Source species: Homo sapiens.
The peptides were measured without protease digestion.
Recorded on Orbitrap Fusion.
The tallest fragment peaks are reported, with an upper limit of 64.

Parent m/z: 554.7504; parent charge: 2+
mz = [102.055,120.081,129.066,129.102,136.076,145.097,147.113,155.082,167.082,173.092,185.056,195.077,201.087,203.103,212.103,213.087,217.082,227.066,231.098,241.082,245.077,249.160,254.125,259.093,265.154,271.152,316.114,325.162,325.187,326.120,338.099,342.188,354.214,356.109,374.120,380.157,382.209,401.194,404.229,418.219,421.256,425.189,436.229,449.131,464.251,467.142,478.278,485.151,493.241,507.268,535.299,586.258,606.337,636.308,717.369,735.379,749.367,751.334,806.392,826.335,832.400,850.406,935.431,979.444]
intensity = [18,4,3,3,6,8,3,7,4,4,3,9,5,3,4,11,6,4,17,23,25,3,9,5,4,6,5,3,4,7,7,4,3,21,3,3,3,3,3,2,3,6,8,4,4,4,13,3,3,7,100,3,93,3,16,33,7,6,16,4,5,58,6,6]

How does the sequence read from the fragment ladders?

Neutral mass 1107.486 Da (precursor m/z 554.7504, 2+).

y ladder, starting at 19.018 for water plus a proton, read from the C-terminus:
y2 265.154: +246.136 = a gap that fits F + V (order open)
y3 421.256: +156.102 = R
y4 478.278: +57.022 = G
y5 535.299: +57.021 = G
y6 606.337: +71.038 = A
y7 735.379: +129.042 = E
y8 850.406: +115.027 = D
y9 979.444: +129.038 = E
What is left from the last y ion to MH+: 129.05 = E

Starting from a proton (1.007), the b series reads from the N-terminus:
b2 259.093: +258.086 = a gap consistent with E + E
b3 374.120: +115.027 = D

The steps fix EEDEAGGR<gap 246.136>, where a mass stands for residues that they leave open.

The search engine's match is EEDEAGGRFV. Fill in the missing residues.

- FV: calculated 246.137, observed 246.136
Total: 1107.483 Da calculated, 1107.486 Da from the precursor.

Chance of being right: 0.99
Peaks accounted for: y2 265.154 | y3 421.256 | y4 478.278 | y5 535.299 | y6 606.337 | y7 735.379 | y8 850.406 | y9 979.444 | b2 259.093 | b3 374.120 | y3-NH3 404.229 | y7-H2O 717.369 | y8-H2O 832.400 | b2-H2O 241.082 | b3-H2O 356.109 | b4-H2O 485.151 | b8-H2O 826.335 | a1 102.055 | a2 231.098 | int(AG) 129.066 | int(EA-CO) 173.092 | int(EA) 201.087 | int(ED-CO) 217.082 | int(ED-H2O) 227.066 | int(ED) 245.077 | int(GGR) 271.152 | int(DEA) 316.114 | int(AGGR) 342.188 | int(GGRF) 418.219 | Imm-F 120.081